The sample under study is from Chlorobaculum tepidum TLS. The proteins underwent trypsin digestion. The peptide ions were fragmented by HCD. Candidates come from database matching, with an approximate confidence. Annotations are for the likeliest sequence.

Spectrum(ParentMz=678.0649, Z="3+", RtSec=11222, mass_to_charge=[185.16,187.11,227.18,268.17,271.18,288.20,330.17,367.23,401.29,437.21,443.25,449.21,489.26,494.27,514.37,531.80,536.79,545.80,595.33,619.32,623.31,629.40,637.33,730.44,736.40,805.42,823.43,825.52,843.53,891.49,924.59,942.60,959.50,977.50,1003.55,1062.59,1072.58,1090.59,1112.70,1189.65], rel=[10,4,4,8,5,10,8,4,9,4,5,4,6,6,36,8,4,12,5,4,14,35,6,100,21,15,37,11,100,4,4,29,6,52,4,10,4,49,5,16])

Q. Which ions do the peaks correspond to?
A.
288.20	y2
401.29	y3
514.37	y4
629.40	y5
730.44	y6
843.53	y7
942.60	y8
1112.70	y10
187.11	b2
494.27	b5
623.31	b6
736.40	b7
823.43	b8
977.50	b10
489.26	b10++
1090.59	b11
545.80	b11++
1189.65	b12
595.33	b12++
271.18	y2-NH3
825.52	y7-H2O
924.59	y8-H2O
805.42	b8-H2O
959.50	b10-H2O
1072.58	b11-H2O
536.79	b11-H2O++
1062.59	a11
227.18	int. LL
268.17	int. PGL
330.17	int. ELS
367.23	int. PGLV
437.21	int. GIHE
443.25	int. LTDL

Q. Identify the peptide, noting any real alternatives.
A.
1. SVGIHELSPGLVLTDLLLR: 99%

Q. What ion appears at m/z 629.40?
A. mz=629.40; ion=y5; description=the last 5 residues (DLLLR), charge 1+

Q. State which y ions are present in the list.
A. y2, y3, y4, y5, y6, y7, y8 and y10.

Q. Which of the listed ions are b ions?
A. b2, b5, b6, b7, b8, b10, b11 and b12.